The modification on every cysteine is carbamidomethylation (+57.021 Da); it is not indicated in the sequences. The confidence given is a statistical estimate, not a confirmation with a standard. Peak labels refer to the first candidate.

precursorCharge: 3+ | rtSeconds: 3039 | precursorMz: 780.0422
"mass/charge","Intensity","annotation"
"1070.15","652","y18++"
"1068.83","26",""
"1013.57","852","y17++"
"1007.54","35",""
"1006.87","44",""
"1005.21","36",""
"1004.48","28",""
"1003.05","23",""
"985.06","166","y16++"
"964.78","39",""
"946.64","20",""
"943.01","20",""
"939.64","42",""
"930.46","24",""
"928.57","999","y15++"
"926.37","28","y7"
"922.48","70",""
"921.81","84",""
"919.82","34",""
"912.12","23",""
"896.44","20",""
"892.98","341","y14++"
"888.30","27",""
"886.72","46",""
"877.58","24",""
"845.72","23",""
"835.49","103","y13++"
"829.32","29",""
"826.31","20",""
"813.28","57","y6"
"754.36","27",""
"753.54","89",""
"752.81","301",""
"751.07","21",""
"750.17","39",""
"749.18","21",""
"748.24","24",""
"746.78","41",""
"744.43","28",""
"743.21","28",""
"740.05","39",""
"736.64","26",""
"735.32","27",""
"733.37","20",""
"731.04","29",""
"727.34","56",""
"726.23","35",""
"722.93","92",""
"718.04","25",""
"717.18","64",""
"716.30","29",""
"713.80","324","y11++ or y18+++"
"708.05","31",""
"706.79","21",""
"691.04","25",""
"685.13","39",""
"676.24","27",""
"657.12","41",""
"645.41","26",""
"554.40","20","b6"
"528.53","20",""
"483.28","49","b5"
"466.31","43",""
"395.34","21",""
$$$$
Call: AQLGIADENGWQEIHQACQR[Methyl] (moderate, 70%); AQLGIADE[Methyl]NGWQEIHQACQR (very weak, 5%); AQLGIADENGWQE[Methyl]IHQACQR (very weak, 5%)
Same sequence; the site is what is uncertain.
Precursor neutral mass: 2337.105 Da

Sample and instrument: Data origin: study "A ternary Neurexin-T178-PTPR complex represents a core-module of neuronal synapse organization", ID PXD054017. The study's record names Mus musculus and Rattus norvegicus. enzyme=trypsin. Precursors were fragmented using CID. MS2 resolution: low (0.5 m/z tolerance).